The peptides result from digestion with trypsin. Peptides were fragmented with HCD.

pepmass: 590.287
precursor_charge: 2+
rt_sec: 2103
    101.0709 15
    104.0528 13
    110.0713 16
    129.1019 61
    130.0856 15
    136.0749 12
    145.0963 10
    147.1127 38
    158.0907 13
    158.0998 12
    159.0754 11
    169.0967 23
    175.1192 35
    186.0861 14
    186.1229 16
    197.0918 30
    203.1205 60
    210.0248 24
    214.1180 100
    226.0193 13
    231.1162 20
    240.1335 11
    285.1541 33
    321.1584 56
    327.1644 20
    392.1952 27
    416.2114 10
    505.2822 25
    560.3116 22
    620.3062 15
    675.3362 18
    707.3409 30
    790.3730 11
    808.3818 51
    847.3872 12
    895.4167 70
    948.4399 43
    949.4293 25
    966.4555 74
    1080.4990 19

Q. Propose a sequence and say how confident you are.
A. VNASTSDLAC[Propionamide]K
Probability: 90%

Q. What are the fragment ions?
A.
129.10 → y1-18
130.09 → y1-17
147.11 → y1
158.09 → NA-28 internal
159.08 → AS internal
186.09 → NA internal
186.12 → a2
197.09 → b2-17
214.12 → b2
285.15 → b3
321.16 → y2
392.20 → y3
505.28 → y4
620.31 → y5
707.34 → y6
790.37 → y7-18
808.38 → y7
895.42 → y8
948.44 → y9-18
949.43 → y9-17
966.46 → y9
1080.50 → y10

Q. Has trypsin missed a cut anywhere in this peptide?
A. Missed sites: 0.